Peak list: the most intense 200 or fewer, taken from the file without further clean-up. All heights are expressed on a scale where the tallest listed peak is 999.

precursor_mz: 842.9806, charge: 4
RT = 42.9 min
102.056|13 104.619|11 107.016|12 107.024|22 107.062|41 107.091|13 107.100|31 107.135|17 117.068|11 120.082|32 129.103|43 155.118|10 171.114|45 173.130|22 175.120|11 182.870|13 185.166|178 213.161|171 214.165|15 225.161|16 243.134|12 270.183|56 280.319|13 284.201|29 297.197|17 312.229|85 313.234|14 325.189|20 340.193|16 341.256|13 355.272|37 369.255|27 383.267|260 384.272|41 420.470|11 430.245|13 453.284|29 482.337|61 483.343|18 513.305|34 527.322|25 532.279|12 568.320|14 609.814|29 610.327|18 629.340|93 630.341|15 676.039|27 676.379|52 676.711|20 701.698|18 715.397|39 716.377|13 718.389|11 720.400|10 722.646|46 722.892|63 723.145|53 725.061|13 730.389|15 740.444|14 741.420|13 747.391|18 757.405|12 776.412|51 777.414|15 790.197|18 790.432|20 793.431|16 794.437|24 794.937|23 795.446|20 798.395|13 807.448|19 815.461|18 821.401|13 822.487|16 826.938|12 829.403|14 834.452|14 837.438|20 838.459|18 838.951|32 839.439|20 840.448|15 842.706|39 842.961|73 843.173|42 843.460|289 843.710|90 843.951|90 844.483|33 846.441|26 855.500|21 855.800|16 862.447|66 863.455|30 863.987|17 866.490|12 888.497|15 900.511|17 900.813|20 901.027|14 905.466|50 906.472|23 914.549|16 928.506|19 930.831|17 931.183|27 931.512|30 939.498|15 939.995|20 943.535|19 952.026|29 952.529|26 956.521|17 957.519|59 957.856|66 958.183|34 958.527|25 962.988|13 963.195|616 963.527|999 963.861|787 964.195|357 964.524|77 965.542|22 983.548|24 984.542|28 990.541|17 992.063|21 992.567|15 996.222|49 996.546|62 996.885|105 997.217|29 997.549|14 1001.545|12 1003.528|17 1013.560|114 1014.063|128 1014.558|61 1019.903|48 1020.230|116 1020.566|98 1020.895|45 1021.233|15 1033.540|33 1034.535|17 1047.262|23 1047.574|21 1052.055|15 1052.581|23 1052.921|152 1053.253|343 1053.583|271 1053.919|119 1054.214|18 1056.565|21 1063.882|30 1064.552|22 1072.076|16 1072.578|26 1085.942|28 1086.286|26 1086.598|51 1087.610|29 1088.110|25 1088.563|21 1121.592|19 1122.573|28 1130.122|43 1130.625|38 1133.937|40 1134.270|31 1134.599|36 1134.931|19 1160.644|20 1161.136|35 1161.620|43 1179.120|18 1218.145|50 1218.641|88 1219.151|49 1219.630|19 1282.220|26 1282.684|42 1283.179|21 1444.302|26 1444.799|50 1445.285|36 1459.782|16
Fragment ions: 175.12 = y1 +R, 532.28 = y5, 629.34 = y6 +P, 776.41 = y7 +F, 905.47 = y8 +E, 1033.54 = y9 +K, 1161.62 = y10 +Q, 1459.78 = y13 +ANL, 730.39 = y13++, 794.44 = y14++ +K, 900.51 = y16++ +IV, 1013.56 = y18++ +PE, 676.04 = y18+++, 725.06 = y19+++ +F, 1160.64 = y20++ +F, 1218.15 = y21++ +D, 930.83 = y25+++, 1444.30 = y26++ +P, 963.20 = y26+++, 996.22 = y27+++ +V, 1019.90 = y28+++ +A, 1052.92 = y29+++ +V, 1085.94 = y30+++ +V, 213.16 = b2 +IV, 312.23 = b3 +V, 383.27 = b4 +A, 482.34 = b5 +V, 956.52 = y17-NH3++, 185.17 = a2, 355.27 = a4, 838.46 = precursor-H2O++++, 171.11 = VA internal, 243.13 = EI internal, 270.18 = VVA internal, 325.19 = AVPG internal, 341.26 = IVK internal, 369.26 = VVAV internal, 453.28 = PGGLK internal, 102.06 = imm E, 120.08 = imm F, 214.17 = b2 iso1, 313.23 = b3 iso1, 384.27 = b4 iso1, 483.34 = b5 iso1, 630.34 = y6 iso1, 676.38 = y18+++ iso1, 676.71 = y18+++ iso2, 777.41 = y7 iso1, 794.94 = y14++ iso1, 795.45 = y14++ iso2, 906.47 = y8 iso1, 963.53 = y26+++ iso1, 963.86 = y26+++ iso2, 964.20 = y26+++ iso3, 1014.06 = y18++ iso1, 1014.56 = y18++ iso2, 1020.23 = y28+++ iso1, 1020.57 = y28+++ iso2, 1020.90 = y28+++ iso3, 1034.54 = y9 iso1, 1053.25 = y29+++ iso1, 1053.58 = y29+++ iso2, 1053.92 = y29+++ iso3, 1086.29 = y30+++ iso1, 1161.14 = y20++ iso1, 1218.64 = y21++ iso1, 1219.15 = y21++ iso2, 1444.80 = y26++ iso1
Sequence: IVVAVPGGLKDFFPEIVKANLQKEFPSGNVR
Posterior probability: 99%
Modified residues: none
Molecular formula: C157H250N40O42
Calculated mass: 3367.8656 Da
Error: +8.2 ppm
Protein match: Glycerol-3-phosphate dehydrogenase (DEACI_1302, A0A8S0W7E1)
Stretches of unproven order: G7-K10, P14-E15, I16-V17, A19-L21, S27-V30

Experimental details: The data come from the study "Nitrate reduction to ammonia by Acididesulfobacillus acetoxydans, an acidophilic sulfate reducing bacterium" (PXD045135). The sample was prepared from Acididesulfobacillus acetoxydans. Sample conditions: strain: DSM 29876; material: cells; medium: anoxic basal medium with glycerol and yeast extract; time: mid-exponential phase; treatment: sulfate as electron acceptor (20 mM sulfate). The protein sample was treated with trypsin for digestion. The instrument in this experiment was Orbitrap Exploris 480; ions were fragmented by HCD.